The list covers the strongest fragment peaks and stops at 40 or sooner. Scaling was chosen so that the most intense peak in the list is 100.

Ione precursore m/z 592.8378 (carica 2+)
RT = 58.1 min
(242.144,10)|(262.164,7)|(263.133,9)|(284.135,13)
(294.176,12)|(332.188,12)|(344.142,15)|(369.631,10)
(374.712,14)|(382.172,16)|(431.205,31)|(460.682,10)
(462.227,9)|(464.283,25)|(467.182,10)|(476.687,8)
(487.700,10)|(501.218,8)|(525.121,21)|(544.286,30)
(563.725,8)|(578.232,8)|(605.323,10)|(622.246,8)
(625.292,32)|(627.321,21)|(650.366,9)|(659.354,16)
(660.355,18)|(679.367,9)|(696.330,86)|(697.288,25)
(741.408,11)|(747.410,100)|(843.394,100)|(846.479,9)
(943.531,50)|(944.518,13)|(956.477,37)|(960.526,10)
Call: LQPVPWFIGK, 99%
Formula: C60H89N13O12
Calculated monoisotopic mass: 1183.6754 Da
Mass error: -12.1 ppm
Matched intensity: 35%
Measured neutral mass: 1183.661 Da
Fragment ions:
242.14,b2
294.18,internal PVP
431.21,internal PWF
464.28,y4
544.29,internal PWFI
627.32,internal PVPWF
650.37,y5
747.41,y6
846.48,y7
943.53,y8

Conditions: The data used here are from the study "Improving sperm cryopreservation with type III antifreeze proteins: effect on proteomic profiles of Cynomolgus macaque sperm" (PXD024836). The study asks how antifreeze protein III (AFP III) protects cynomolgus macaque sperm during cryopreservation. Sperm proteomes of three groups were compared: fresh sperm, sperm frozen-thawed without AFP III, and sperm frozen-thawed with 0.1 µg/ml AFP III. Sample conditions: organism: Macaca fascicularis; material: sperm. The proteins underwent trypsin digestion. Note that the instrument was timsTOF Pro.